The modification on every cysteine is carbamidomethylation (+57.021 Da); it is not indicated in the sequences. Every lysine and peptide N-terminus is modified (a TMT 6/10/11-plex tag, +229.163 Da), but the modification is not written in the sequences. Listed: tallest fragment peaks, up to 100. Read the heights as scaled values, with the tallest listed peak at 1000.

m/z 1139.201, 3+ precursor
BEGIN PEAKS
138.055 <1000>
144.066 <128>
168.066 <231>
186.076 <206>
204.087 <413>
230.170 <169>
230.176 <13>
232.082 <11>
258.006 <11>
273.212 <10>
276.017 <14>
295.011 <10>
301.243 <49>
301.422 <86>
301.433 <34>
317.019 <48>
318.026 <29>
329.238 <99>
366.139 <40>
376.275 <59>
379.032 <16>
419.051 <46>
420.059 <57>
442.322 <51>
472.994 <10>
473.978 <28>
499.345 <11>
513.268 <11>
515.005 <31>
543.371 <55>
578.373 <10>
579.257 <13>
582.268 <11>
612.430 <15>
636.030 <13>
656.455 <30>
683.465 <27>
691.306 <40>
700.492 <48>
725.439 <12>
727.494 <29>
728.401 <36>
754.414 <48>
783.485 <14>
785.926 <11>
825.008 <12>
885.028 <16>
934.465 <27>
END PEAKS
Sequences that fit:
- VLTLANFTTK, glycosylated (about 1849 Da of glycan, composition uncertain), taking the precursor as the M+1 isotope peak (0.90)
Labelled peaks:
m/z 376.275: y1
m/z 578.373: y3
m/z 725.439: y4
m/z 329.238: b1
m/z 442.322: b2
m/z 543.371: b3
m/z 656.455: b4
m/z 727.494: b5
m/z 301.243: a1
m/z 138.055: oxonium HexNAc fragment
m/z 144.066: oxonium HexNAc fragment
m/z 168.066: oxonium HexNAc-2H2O
m/z 186.076: oxonium HexNAc-H2O
m/z 204.087: oxonium HexNAc
m/z 366.139: oxonium HexHexNAc
m/z 783.485: Y0^2
m/z 885.028: Y1^2
m/z 230.170: tag ion

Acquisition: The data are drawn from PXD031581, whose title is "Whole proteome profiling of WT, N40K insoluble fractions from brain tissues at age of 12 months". Sample source (organism): Mus musculus. Conditions of this sample: run type: fraction series; material: hippocampus; time: 12 months of age; extract: RIPA-insoluble fraction (8 M urea, 2% SDS); tmt mix: wild type and N40K transgenic; fraction: 34. Protease used: trypsin. Acquisition details: instrument Q Exactive HF, fragmentation HCD.